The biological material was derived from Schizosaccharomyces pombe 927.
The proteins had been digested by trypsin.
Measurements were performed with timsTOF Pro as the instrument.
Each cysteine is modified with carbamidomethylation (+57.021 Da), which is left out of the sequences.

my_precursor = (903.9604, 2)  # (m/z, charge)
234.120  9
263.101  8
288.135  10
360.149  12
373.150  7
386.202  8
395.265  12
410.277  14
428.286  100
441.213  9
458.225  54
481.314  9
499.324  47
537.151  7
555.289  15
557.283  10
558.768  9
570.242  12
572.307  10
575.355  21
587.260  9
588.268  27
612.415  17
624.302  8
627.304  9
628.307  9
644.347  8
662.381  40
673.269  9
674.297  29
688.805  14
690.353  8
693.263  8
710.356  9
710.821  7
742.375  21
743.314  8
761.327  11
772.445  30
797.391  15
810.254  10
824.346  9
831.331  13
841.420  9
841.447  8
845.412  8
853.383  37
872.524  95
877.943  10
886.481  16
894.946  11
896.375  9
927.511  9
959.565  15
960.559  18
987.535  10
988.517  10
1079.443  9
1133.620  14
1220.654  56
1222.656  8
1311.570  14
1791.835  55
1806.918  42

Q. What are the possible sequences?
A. TIENESSSSPLSLSSIR
Match confidence: almost certain, 99%

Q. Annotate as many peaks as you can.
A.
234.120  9 [none]
263.101  8 [none]
288.135  10 [none]
360.149  12 [none]
373.150  7 [none]
386.202  8 [none]
395.265  12 [none]
410.277  14 [none]
428.286  100 [none]
441.213  9 [none]
458.225  54 [b4]
481.314  9 [none]
499.324  47 [none]
537.151  7 [none]
555.289  15 [none]
557.283  10 [none]
558.768  9 [none]
570.242  12 [b5-NH3]
572.307  10 [none]
575.355  21 [y5]
587.260  9 [b5]
588.268  27 [none]
612.415  17 [none]
624.302  8 [none]
627.304  9 [none]
628.307  9 [none]
644.347  8 [none]
662.381  40 [y6]
673.269  9 [none]
674.297  29 [b6]
688.805  14 [none]
690.353  8 [none]
693.263  8 [none]
710.356  9 [none]
710.821  7 [none]
742.375  21 [none]
743.314  8 [b7-H2O]
761.327  11 [b7]
772.445  30 [none]
797.391  15 [none]
810.254  10 [none]
824.346  9 [none]
831.331  13 [b8-NH3]
841.420  9 [none]
841.447  8 [none]
845.412  8 [none]
853.383  37 [none]
872.524  95 [y8]
877.943  10 [none]
886.481  16 [none]
894.946  11 [p-H2O²⁺]
896.375  9 [none]
927.511  9 [none]
959.565  15 [y9]
960.559  18 [none]
987.535  10 [none]
988.517  10 [none]
1079.443  9 [none]
1133.620  14 [y11]
1220.654  56 [y12]
1222.656  8 [none]
1311.570  14 [none]
1791.835  55 [none]
1806.918  42 [p]

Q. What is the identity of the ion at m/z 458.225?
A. The peak at m/z 458.225 is the ion b4, which here means the first 4 residues (TIEN), charge 1+.